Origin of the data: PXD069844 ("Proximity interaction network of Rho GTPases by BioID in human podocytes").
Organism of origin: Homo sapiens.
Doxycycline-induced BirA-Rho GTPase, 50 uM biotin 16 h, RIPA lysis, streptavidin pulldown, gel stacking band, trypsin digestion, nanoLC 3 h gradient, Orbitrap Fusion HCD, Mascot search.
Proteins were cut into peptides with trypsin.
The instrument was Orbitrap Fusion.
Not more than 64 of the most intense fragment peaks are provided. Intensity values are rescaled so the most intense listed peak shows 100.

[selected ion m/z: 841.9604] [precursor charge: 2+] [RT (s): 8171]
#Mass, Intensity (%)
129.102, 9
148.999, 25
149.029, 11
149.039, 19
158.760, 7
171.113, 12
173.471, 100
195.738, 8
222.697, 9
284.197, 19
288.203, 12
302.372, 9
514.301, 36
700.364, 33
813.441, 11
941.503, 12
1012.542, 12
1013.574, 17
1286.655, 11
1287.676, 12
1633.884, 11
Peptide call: AVLIC(cm)LAQLGEPELR
Probability correct: 0.99
PTMs: carboxymethylation on C5; Formula: C74H127N19O23S; Precursor mass error: -0.6 ppm; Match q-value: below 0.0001; Protein: Telomere length regulation protein TEL2 homolog (TELO2, Q9Y4R8); Organism: Homo sapiens; Neutral mass: 1681.906 Da; Residues the ladder does not order: A1-V2, C5-L6, G10-E11, P12-E13, L14-R15
Identified fragments: y_4 514.30, y_6 700.36, b_3 284.20, b_2 171.11, y_9 1012.54, y_2 288.20, y_8 941.50, y_11 1286.66, y_7 813.44